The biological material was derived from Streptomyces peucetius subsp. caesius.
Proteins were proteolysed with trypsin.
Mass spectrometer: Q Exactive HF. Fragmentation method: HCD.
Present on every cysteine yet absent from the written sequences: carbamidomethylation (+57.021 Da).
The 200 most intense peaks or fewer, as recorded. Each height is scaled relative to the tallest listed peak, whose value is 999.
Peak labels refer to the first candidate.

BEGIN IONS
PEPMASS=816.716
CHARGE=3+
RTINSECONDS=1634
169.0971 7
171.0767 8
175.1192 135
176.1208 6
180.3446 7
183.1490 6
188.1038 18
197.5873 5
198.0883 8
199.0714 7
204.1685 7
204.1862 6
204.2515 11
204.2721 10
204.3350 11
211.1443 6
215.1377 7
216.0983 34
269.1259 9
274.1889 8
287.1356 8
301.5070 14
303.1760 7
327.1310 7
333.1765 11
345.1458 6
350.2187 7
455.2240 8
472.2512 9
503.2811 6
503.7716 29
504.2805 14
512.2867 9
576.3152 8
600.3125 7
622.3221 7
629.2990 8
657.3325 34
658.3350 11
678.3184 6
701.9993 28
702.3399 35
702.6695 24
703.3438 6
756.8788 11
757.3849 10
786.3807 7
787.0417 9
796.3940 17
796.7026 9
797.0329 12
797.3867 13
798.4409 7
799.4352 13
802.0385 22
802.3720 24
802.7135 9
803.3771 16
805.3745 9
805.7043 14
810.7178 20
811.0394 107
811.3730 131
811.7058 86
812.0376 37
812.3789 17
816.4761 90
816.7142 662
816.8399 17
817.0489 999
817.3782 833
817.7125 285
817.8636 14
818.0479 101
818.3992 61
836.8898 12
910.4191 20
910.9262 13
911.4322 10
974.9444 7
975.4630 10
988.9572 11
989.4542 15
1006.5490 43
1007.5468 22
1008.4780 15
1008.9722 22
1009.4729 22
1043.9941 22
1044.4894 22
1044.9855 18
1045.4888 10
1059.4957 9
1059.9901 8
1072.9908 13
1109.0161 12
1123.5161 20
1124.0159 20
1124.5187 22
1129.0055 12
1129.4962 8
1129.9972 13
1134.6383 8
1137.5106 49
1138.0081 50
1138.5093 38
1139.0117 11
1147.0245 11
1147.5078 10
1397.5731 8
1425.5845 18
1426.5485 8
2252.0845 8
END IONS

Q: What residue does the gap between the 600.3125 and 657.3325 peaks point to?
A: That is a gap of 57.0200, so it matches glycine (G) (residue mass 57.0215).

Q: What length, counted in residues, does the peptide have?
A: It contains 23 residues.

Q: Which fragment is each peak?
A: 175.1192: y1 | 188.1038: y3²⁺ | 472.2512: y4 | 600.3125: y6 | 657.3325: y7 | 512.2867: y10²⁺ | 576.3152: y12²⁺ | 756.8788: y15²⁺ | 836.8898: y16²⁺ | 910.4191: y17²⁺ | 701.9993: y20³⁺ | 216.0983: b2 | 345.1458: b3 | 629.2990: b6 | 1425.5845: b13 | 988.9572: b19²⁺ | 1072.9908: b21²⁺ | 1137.5106: b22²⁺ | 287.1356: y2-NH3 | 455.2240: y4-NH3 | 796.3940: y8-NH3 | 1006.5490: y10-NH3 | 503.2811: y10-H2O²⁺ | 503.7716: y10-NH3²⁺ | 1008.4780: y19-NH3²⁺ | 1043.9941: y20-NH3²⁺ | 198.0883: b2-H2O | 199.0714: b2-NH3 | 327.1310: b3-H2O | 1129.0055: b22-NH3²⁺ | 1397.5731: a13 | 810.7178: p-H2O³⁺ | 811.0394: p-NH3³⁺ | 816.7142: p³⁺ | 169.0971: int. AP | 183.1490: int. PL-CO | 211.1443: int. PL | 176.1208: y1 M+1 | 658.3350: y7 M+1 | 702.3399: y20³⁺ M+1 | 702.6695: y20³⁺ M+2 | 757.3849: y15²⁺ M+1 | 811.3730: p-NH3³⁺ M+1 | 811.7058: p-NH3³⁺ M+2 | 812.0376: p-NH3³⁺ M+3 | 817.0489: p³⁺ M+1 | 817.3782: p³⁺ M+2 | 817.7125: p³⁺ M+3 | 910.9262: y17²⁺ M+1 | 911.4322: y17²⁺ M+2 | 989.4542: b19²⁺ M+1 | 1007.5468: y10-NH3 M+1 | 1008.9722: y19-NH3²⁺ M+1 | 1009.4729: y19-NH3²⁺ M+2 | 1044.4894: y20-NH3²⁺ M+1 | 1044.9855: y20-NH3²⁺ M+2 | 1045.4888: y20-NH3²⁺ M+3 | 1138.0081: b22²⁺ M+1 | 1138.5093: b22²⁺ M+2 | 1139.0117: b22²⁺ M+3

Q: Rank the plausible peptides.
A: NTEAGRFCSNCGAPLRGGAPAER - 99%